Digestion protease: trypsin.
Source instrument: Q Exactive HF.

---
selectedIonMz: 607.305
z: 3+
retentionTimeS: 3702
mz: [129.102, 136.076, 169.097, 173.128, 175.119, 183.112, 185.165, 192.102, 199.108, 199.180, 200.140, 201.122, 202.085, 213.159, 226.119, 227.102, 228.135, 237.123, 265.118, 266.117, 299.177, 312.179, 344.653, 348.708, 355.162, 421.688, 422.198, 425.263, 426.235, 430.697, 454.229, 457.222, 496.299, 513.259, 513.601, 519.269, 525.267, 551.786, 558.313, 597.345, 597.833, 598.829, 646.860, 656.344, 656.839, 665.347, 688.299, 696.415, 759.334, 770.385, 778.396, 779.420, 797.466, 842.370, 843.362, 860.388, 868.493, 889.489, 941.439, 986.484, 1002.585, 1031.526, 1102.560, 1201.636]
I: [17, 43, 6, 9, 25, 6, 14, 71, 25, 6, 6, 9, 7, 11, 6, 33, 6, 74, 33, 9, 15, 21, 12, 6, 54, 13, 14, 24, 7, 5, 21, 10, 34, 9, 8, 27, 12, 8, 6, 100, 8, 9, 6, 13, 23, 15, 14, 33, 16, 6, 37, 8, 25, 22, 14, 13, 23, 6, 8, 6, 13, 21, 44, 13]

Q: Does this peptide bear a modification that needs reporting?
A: Affirmative: dioxidation on M8.

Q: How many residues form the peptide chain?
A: A total of 16 residues.

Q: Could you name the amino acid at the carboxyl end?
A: Arginine, symbol R.

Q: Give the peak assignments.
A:
y_1 +R 175.12
y_2 +H 312.18
y_3 +L 425.26
y_4 +A 496.30
y_5 +T 597.35
y_5²⁺ 299.18
y_6 +V 696.42
y_6²⁺ 348.71
y_7 +T 797.47
y_8 +A 868.49
y_9 +M(diox) 1031.53
y_10 +A 1102.56
y_10²⁺ 551.79
y_11 +V 1201.64
y_12²⁺ +Q 665.35
y_14²⁺ +PE 778.40
y_14³⁺ 519.27
b_2 +YT 265.12
y_8-NH3²⁺ 426.24
y_12-H2O²⁺ 656.34
y_12-NH3²⁺ 656.84
a_2 237.12
int TV-CO 173.13
int TV-H2O 183.11
int TP 199.11
int QV-CO 200.14
int TV 201.12
int PE 227.10
int QV 228.14
int PEQ 355.16
int PEQV 454.23
int PEQVA 525.27
int PEQVAM(diox) 688.30
immonium Y 136.08

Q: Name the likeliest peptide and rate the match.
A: YTPEQVAM(diox)ATVTALHR
Certainty: 90%